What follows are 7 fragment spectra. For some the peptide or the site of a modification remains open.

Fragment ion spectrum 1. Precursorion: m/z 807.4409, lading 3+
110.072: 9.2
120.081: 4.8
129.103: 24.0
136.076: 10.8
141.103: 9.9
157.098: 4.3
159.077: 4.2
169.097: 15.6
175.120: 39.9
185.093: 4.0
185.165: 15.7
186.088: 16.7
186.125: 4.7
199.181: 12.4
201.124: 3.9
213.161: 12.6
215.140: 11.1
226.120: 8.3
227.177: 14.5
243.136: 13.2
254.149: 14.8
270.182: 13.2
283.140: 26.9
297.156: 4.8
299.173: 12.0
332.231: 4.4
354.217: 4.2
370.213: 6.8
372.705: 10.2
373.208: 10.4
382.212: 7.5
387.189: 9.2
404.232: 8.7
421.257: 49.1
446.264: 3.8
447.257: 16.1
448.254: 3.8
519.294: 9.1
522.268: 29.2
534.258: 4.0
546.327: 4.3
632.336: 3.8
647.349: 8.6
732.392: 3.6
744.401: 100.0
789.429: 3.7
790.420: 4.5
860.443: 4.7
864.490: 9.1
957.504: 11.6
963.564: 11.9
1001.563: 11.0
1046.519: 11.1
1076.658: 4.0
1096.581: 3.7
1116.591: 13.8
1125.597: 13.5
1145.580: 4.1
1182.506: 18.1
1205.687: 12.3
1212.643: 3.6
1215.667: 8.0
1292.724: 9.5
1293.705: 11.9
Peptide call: ILTPRPGEVIESPANVPQATATR as its M+3 isotope
Conf.: confident, 98%
Other possibilities: none
Formula: C105H177N31O34
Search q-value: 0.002
From protein: Myosin-1 (myo-1, Q7SDM3)
Location: 351-373
Organism: Neurospora crassa
Order not fixed by the main ion series: T3-E8, P13-A14, N15-V16, T20-T22
Peak identities: 175.12 y1 +R, 448.25 y4 +TAT, 519.29 y5 +A, 647.35 y6 +Q, 744.40 y7 +P, 372.71 y7 2+, 957.50 y9 +NV, 1125.60 y11 +PA, 1212.64 y12 +S, 227.18 b2 +IL, 864.49 b8, 963.56 b9 +V, 1076.66 b10 +I, 1205.69 b11 +E, 1292.72 b12 +S, 199.18 a2, 283.14 PAN internal, 297.16 PQA internal, 382.21 PANV internal, 373.21 y7 2+ 13C

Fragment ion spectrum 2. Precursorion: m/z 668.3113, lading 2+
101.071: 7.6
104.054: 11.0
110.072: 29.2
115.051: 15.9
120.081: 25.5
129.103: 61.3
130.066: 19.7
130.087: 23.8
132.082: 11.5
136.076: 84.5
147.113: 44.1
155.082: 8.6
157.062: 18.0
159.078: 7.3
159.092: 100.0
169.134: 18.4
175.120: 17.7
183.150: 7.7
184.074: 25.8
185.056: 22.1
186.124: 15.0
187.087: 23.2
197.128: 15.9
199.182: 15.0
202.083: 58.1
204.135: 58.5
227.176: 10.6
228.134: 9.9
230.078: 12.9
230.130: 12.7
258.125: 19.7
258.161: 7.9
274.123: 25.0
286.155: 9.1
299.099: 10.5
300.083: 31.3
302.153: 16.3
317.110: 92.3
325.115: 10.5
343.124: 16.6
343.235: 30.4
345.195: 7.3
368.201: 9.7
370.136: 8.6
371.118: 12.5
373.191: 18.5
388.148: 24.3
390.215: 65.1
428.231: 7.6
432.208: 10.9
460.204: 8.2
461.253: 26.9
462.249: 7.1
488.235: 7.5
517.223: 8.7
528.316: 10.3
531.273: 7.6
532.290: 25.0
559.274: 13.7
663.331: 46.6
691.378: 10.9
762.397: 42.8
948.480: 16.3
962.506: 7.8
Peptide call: SNDAWVMAAWGK
Conf.: confident, 99%
Other possibilities: none
Formula: C60H86N16O17S
Precursor error: +0.2 ppm
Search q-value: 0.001
From protein: Thioredoxin peroxidase (NCU03151, Q7SDU1)
Location: 88-99
Organism: Neurospora crassa
Order not fixed by the main ion series: S1-N2
Peak identities: 147.11 y1 +K, 204.14 y2 +G, 390.22 y3 +W, 461.25 y4 +A, 532.29 y5 +A, 663.33 y6 +M, 762.40 y7 +V, 948.48 y8 +W, 202.08 b2 +SN, 317.11 b3 +D, 388.15 b4 +A, 129.10 y1-H2O, 130.09 y1-NH3, 186.12 y2-H2O, 373.19 y3-NH3, 184.07 b2-H2O, 185.06 b2-NH3, 299.10 b3-H2O, 300.08 b3-NH3, 370.14 b4-H2O, 371.12 b4-NH3, 230.08 ND internal, 230.13 AW-CO internal, 258.13 AW internal, 258.16 WV-CO internal, 274.12 MAA internal, 286.16 WV internal, 302.15 VMA internal, 460.20 MAAW internal, 488.24 AWVM internal, 104.05 imm(M), 159.09 imm(W)

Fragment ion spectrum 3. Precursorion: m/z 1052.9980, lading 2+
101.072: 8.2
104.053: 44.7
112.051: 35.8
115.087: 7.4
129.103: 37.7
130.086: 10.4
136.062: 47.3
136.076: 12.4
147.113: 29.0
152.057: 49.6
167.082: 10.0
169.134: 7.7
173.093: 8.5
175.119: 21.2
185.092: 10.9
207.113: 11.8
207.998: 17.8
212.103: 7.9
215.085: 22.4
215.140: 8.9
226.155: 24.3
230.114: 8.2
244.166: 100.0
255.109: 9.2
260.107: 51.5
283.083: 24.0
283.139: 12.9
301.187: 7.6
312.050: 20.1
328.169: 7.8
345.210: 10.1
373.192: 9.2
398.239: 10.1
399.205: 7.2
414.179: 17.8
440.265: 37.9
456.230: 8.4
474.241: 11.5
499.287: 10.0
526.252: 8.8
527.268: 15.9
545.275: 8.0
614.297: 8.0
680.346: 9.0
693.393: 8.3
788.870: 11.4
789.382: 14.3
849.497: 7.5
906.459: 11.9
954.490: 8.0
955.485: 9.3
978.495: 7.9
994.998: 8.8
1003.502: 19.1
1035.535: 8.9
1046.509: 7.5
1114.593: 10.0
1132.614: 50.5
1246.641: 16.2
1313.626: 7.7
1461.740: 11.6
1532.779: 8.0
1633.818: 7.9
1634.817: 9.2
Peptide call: GAMLTASQNPGERPPT(ph)ATPK as its M+1 isotope
Conf.: leaning, 65%
Other possibilities: GAMLTASQNPGERPPTAT(ph)PK as its M+1 isotope (doubtful, 30%)
These differ only in where the modification sits.
From protein: Phospholipase D1 (NCU03955, Q7RZB3)
Location: 1701-1720
Organism: Neurospora crassa
Peak identities (first sequence): 147.11 y1 +K, 244.17 y2 +P, 345.21 y3 +T, 260.11 b3 +GAM, 373.19 b4 +L, 474.24 b5 +T, 545.28 b6 +A, 1313.63 b13, 129.10 y1-H2O, 130.09 y1-NH3, 226.16 y2-H2O, 398.24 y4-H2O, 499.29 y5-H3PO4, 693.39 y7-H3PO4, 849.50 y8-H3PO4, 1132.61 y11-H3PO4, 1246.64 y12-H3PO4, 1461.74 y14-H3PO4, 1532.78 y15-H3PO4, 1633.82 y16-H3PO4, 456.23 b5-H2O, 527.27 b6-H2O, 614.30 b7-H2O, 101.07 a2, 1003.50 precursor-H3PO4 2+, 173.09 TA internal, 212.10 NP internal, 215.14 LT internal, 104.05 imm(M), 1634.82 y16-H3PO4 13C

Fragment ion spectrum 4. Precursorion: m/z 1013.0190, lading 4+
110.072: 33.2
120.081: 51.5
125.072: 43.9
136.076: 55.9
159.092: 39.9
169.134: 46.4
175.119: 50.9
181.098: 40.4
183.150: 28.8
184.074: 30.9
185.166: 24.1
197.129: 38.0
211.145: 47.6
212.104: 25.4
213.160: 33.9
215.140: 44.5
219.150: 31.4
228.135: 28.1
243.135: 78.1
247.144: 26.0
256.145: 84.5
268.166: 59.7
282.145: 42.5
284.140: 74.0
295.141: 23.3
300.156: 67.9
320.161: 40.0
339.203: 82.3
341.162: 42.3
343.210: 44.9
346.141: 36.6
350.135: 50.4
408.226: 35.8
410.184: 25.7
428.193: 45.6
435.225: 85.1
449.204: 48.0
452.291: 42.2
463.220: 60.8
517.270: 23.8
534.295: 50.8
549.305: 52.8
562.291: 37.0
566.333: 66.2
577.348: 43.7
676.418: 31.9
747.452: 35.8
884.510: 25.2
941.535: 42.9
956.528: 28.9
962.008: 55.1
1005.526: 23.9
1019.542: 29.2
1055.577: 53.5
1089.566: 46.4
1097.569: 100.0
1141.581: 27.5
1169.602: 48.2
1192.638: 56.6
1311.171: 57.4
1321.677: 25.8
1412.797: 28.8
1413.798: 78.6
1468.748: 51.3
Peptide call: LEGYVPVAALNPTTPWGSPSSPLMIFEHNGHAVAFLAR as its M+2 isotope
Conf.: leaning, 70%
Other possibilities: LEGYVPVAALN(deam)PTTPWGSPSSPLMIFEHNGHAVAFLAR as its M+1 isotope (doubtful, 30%)
The extra dalton could be deamidation or an isotope peak.
From protein: S-methyl-5'-thioadenosine phosphorylase (NCU03963, Q7RZA5)
Location: 25-62
Organism: Neurospora crassa
Peak identities (first sequence): 175.12 y1 +R, 577.35 y5, 676.42 y6 +V, 747.45 y7 +A, 884.51 y8 +H, 941.54 y9 +G, 1055.58 y10 +N, 1192.64 y11 +H, 1321.68 y12 +E, 1468.75 y13 +F, 962.01 y17 2+, 1005.53 y18 2+ +S, 1097.57 y20 2+ +PS, 1169.60 y22 2+ +GS, 1311.17 y24 2+ +PW, 243.14 b2 +LE, 300.16 b3 +G, 463.22 b4 +Y, 562.29 b5 +V, 282.15 b3-H2O, 215.14 a2, 435.23 a4, 534.30 a5, 169.13 VP-CO internal, 183.15 PL-CO internal, 197.13 VP internal, 211.15 PL internal, 212.10 NP internal, 228.14 LN internal, 256.15 PW-CO internal, 268.17 PVA internal, 284.14 PW internal, 320.16 GYV internal, 339.20 PVAA internal, 341.16 PWG internal, 350.14 EGY internal, 428.19 PWGS internal, 449.20 EGYV internal, 452.29 PVAAL internal, 566.33 PVAALN internal, 110.07 imm(H), 120.08 imm(F), 136.08 imm(Y), 159.09 imm(W)

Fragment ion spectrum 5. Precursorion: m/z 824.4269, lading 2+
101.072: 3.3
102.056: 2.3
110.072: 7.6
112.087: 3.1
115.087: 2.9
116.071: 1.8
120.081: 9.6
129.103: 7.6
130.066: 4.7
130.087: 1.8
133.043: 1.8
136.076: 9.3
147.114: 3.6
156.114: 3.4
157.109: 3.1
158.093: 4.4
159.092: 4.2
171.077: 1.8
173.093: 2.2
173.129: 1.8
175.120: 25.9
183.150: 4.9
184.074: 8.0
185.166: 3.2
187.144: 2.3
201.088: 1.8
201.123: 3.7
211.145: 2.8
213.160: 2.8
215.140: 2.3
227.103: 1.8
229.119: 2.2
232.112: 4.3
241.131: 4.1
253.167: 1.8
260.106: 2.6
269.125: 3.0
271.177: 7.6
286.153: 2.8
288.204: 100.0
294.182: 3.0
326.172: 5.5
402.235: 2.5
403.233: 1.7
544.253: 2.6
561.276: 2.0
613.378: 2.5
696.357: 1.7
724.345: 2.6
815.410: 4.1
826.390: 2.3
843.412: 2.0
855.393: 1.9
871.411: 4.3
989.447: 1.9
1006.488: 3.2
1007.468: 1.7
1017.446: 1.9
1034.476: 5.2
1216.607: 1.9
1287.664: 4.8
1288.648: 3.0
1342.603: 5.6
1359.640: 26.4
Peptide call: REFQYFYPLDIR as its M+1 isotope
Conf.: confident, 99%
Other possibilities: none
Formula: C79H111N19O20
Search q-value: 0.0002
From protein: Leucine--tRNA ligase, cytoplasmic (leu-6, P10857)
Location: 703-714
Organism: Neurospora crassa
Order not fixed by the main ion series: R1-E2, F3-Q4, P8-L9
Peak identities: 175.12 y1 +R, 288.20 y2 +I, 403.23 y3 +D, 613.38 y5 +PL, 286.15 b2 +RE, 561.28 b4 +FQ, 724.35 b5 +Y, 871.41 b6 +F, 1034.48 b7 +Y, 1359.64 b10 +PLD, 157.11 y1-H2O, 158.09 y1-NH3, 271.18 y2-NH3, 269.13 b2-NH3, 544.25 b4-NH3, 1017.45 b7-NH3, 1342.60 b10-NH3, 1006.49 a7, 815.41 precursor-NH3 2+, 183.15 PL-CO internal, 201.12 LD-CO internal, 211.15 PL internal, 229.12 LD internal, 326.17 PLD internal, 101.07 imm(Q), 102.06 imm(E), 112.09 imm(R-NH3), 120.08 imm(F), 136.08 imm(Y)

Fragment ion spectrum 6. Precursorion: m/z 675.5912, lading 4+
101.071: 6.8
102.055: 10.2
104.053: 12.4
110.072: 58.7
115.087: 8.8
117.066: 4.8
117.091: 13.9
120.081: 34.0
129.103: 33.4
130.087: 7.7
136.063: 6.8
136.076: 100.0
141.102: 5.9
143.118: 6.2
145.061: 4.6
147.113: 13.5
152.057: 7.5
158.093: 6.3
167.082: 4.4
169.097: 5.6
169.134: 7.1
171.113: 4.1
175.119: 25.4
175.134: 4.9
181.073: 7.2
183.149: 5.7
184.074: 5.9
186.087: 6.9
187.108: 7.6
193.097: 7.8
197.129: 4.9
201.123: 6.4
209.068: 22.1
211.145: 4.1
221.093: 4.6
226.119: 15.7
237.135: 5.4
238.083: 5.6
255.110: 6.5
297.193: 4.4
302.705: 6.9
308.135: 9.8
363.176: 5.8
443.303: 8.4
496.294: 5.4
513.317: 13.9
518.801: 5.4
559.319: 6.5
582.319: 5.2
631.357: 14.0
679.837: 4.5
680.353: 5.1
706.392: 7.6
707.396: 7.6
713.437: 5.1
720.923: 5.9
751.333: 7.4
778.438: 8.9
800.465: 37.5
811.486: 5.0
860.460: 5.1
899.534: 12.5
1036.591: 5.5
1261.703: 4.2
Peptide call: SGYGQS(ph)PPLHHPVPQHVSTVPQLR as its M+1 isotope
Conf.: leaning, 80%
Other possibilities: SGY(ph)GQSPPLHHPVPQHVSTVPQLR as its M+1 isotope (doubtful, 10%); something else (doubtful, 10%)
These differ only in where the modification sits.
From protein: Protein YIF1 (yif1, Q7SI28)
Location: 4-27
Organism: Neurospora crassa
Peak identities (first sequence): 175.12 y1 +R, 513.32 y4 +PQL, 713.44 y6 +TV, 800.47 y7 +S, 899.53 y8 +V, 1036.59 y9 +H, 518.80 y9 2+, 1261.70 y11 +PQ, 631.36 y11 2+, 145.06 b2 +SG, 158.09 y1-NH3, 496.29 y4-NH3, 117.07 a2, 169.10 VS-H2O internal, 169.13 PV-CO internal, 183.15 PL-CO internal, 186.09 GQ internal, 187.11 VS internal, 193.10 GY-CO internal, 197.13 PV internal, 201.12 TV internal, 211.15 PL internal, 221.09 GY internal, 226.12 PQ internal, 237.14 HV internal, 363.18 PQH internal, 582.32 PPLHH internal, 101.07 imm(Q), 110.07 imm(H), 136.08 imm(Y)

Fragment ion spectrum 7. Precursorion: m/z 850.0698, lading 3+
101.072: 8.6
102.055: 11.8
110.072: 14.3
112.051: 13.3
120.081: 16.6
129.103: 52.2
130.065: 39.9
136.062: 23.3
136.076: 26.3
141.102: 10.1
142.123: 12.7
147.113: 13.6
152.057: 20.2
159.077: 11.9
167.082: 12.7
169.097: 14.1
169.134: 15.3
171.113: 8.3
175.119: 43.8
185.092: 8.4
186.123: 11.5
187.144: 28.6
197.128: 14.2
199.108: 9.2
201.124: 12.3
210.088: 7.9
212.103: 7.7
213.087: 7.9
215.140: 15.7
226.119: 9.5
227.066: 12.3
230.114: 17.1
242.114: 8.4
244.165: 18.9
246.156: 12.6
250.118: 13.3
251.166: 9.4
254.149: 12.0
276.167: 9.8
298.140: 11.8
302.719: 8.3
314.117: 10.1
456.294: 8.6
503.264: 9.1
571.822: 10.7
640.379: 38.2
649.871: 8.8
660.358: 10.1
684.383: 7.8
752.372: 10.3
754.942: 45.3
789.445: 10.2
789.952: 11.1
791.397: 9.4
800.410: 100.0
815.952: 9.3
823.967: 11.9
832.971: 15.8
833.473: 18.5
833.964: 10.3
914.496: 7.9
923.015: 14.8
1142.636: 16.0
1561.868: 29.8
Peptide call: LTGTS(ph)PM(ox)SS(ph)PIRPGYGKPSPLAR as its M+2 isotope
Conf.: leaning, 70%
Other possibilities: LTGT(ph)SPM(ox)SS(ph)PIRPGYGKPSPLAR as its M+2 isotope (doubtful, 10%); something else (doubtful, 20%)
These differ only in where the modification sits.
From protein: Glucan synthesis regulatory protein (cot-2, P38678)
Location: 418-440
Organism: Neurospora crassa
Peak identities (first sequence): 175.12 y1 +R, 246.16 y2 +A, 456.29 y4 +PL, 640.38 y6 +PS, 1142.64 y11, 571.82 y11 2+, 649.87 y12 2+ +R, 754.94 y14 2+ +PI, 215.14 b2 +LT, 789.45 y15-H3PO4 2+, 832.97 y16-H3PO4 2+, 197.13 b2-H2O, 254.15 b3-H2O, 187.14 a2, 244.17 a3, 503.26 PGYGK internal, 684.38 PIRPGY internal, 136.08 imm(Y), 789.95 y15-H3PO4 2+ 13C, 833.47 y16-H3PO4 2+ 13C

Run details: In terms of species, the sample is from Neurospora crassa. Protease used: trypsin. The instrument was Q Exactive.